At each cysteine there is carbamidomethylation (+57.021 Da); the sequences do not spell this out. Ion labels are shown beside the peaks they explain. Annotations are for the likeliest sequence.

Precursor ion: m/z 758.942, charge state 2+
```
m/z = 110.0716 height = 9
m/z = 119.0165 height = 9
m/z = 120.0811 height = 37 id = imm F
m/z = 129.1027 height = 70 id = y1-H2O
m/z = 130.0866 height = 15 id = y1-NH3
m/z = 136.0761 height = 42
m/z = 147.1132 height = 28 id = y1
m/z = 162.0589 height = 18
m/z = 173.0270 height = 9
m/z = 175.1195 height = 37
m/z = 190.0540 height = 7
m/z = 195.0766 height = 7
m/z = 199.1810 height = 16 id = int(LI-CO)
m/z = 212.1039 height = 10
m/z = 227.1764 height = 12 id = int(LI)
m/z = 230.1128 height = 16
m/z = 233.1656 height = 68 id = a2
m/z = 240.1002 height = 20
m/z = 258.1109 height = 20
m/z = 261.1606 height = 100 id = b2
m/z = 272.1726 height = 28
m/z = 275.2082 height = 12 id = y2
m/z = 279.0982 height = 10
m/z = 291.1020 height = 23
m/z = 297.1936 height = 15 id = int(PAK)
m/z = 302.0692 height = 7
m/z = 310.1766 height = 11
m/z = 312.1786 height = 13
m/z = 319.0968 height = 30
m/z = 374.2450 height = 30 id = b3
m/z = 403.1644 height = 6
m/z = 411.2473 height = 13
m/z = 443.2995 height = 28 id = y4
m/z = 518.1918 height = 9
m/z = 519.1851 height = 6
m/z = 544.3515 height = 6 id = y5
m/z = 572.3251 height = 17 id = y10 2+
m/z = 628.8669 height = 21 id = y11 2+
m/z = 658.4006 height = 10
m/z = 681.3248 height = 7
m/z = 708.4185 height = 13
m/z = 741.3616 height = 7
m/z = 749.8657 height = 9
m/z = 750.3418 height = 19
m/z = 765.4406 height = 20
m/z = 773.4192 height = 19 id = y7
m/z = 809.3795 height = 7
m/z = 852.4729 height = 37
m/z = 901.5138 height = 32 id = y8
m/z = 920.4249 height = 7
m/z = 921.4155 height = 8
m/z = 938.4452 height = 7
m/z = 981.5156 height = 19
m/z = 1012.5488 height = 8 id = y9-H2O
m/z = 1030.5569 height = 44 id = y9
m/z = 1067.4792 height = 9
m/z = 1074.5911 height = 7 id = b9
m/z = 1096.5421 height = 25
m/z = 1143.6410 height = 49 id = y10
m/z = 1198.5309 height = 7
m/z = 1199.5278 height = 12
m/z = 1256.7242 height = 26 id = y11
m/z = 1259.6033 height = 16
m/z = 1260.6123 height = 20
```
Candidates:
1) FLILEKDNTPAKK (99%)
Formula: C70H117N17O20; Monoisotopic mass: 1515.8661 Da; Share of listed intensity explained: 51%; Source protein: Collagen alpha-1(XVII) chain (COL17A1, Q9UMD9); Location: 344-356; Protein's organism: Homo sapiens

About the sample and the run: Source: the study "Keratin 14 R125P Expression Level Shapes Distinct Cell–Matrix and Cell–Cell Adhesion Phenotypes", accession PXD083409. The biological material was derived from Homo sapiens. Experimental condition: material: integrin adhesion complexes from keratinocytes; time: 72 h culture; extract: DTBP-crosslinked integrin adhesion complex isolation, in-gel trypsin digestion. Proteins were digested with trypsin. For these measurements the instrument was Q Exactive HF.